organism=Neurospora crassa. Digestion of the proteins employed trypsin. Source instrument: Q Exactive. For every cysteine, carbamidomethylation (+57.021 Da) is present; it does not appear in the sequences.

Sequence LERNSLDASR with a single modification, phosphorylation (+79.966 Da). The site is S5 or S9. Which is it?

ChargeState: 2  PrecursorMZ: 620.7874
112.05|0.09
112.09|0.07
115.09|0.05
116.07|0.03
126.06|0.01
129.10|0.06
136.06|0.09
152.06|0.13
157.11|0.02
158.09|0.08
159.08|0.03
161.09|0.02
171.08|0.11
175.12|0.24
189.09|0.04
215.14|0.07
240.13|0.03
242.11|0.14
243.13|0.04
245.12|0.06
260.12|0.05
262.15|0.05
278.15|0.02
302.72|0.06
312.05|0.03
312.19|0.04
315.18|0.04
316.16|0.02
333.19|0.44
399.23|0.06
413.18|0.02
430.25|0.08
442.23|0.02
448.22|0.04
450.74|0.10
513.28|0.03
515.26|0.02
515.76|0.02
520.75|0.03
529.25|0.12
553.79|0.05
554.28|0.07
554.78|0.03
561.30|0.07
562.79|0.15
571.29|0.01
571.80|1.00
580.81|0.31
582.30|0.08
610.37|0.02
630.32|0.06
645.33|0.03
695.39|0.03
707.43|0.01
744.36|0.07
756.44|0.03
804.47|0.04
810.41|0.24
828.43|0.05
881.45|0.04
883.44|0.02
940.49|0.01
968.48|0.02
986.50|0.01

Position of the modification: S5. Written out: LERNS(ph)LDASR. A modification at S5 accounts for y2 at 262.15, y3 at 333.19 and y5 at 561.30, whereas one at S9 does not.

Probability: 0.99
Peaks accounted for: 571.80 prec-H3PO4++; 333.19 y3; 175.12 y1; 810.41 b7-H3PO4; 450.74 y8-H3PO4++; 582.30 b5-H3PO4; 158.09 y1-NH3; 744.36 y7-H3PO4; 112.09 imm(R-NH3); 215.14 a2; 561.30 y5; 630.32 y6-H3PO4; 399.23 b3; 245.12 y2-NH3; 262.15 y2; 243.13 b2; 448.22 y4; 315.18 y3-H2O; 881.45 b8-H3PO4; 513.28 b4; 695.39 b6-H3PO4; 159.08 internal AS; 157.11 y1-H2O; 316.16 y3-NH3; 968.48 b9-H3PO4; 515.76 y9-H3PO4++ isotope; 515.26 y9-H3PO4++